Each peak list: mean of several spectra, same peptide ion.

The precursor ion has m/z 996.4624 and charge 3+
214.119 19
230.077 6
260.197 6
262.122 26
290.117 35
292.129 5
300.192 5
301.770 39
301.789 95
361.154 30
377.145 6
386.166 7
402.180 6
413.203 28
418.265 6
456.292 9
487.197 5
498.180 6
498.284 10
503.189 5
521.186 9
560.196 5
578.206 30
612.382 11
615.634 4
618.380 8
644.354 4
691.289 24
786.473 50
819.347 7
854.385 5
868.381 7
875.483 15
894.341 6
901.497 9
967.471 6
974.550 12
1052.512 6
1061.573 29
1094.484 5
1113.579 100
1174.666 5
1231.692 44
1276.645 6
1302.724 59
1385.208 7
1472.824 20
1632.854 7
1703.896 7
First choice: GVNDFTYAIAC[+57.0215]AAENNYPDDPNTTLIK (confidence 90%)
Mods: carbamidomethylation on C11; Formula: C130H195N33O46S; Monoisotopic mass: 2986.3655 Da; Share of listed intensity explained: 23%; Protein match: Type I restriction enzyme EcoKI endonuclease subunit (hsdR, P08956); Species: Escherichia coli
Labelled peaks: 260.197 (y2) | 786.473 (y7) | 901.497 (y8) | 1113.579 (y10) | 1276.645 (y11) | 386.166 (b4) | 868.381 (b8) | 1052.512 (b10) | 377.145 (internal NDF)

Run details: The sample analysed here came from Escherichia coli. Fragmentation was carried out by HCD.